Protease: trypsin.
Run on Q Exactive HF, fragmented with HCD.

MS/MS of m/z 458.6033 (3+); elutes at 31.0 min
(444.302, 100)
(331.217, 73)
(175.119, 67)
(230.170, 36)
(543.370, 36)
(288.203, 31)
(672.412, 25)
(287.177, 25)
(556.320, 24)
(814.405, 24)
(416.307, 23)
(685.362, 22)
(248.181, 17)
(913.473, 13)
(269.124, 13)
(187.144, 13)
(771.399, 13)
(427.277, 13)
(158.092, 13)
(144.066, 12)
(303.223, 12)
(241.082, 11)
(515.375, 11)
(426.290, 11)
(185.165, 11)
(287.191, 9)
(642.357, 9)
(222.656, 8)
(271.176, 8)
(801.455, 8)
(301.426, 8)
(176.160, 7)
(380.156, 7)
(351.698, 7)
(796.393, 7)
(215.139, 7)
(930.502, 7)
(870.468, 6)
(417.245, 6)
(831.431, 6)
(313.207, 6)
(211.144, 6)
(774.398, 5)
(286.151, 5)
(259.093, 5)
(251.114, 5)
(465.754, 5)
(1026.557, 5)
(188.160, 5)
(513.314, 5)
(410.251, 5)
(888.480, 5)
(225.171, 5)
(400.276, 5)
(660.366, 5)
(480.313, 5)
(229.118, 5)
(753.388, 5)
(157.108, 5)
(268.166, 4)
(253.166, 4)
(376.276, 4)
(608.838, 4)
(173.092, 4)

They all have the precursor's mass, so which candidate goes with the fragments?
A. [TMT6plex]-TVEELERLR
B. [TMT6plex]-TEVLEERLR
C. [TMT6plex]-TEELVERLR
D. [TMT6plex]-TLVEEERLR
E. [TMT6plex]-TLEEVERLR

Option D.

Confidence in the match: 99%
Fragment annotation:
m/z 157.108: y1-H2O
m/z 158.092: y1-NH3
m/z 175.119: y1
m/z 222.656: y3²⁺
m/z 229.118: internal-VE
m/z 230.170: tag ion
m/z 241.082: internal-EE-H2O
m/z 259.093: internal-EE
m/z 271.176: y2-NH3
m/z 286.151: internal-ER
m/z 287.177: y4²⁺
m/z 288.203: y2
m/z 303.223: a1
m/z 331.217: b1
m/z 351.698: y5²⁺
m/z 416.307: a2
m/z 426.290: b2-H2O
m/z 427.277: y3-NH3
m/z 444.302: b2
m/z 465.754: y7²⁺
m/z 515.375: a3
m/z 543.370: b3
m/z 556.320: y4-NH3
m/z 672.412: b4
m/z 685.362: y5-NH3
m/z 801.455: b5
m/z 814.405: y6-NH3
m/z 831.431: y6
m/z 913.473: y7-NH3
m/z 930.502: b6
m/z 1026.557: y8-NH3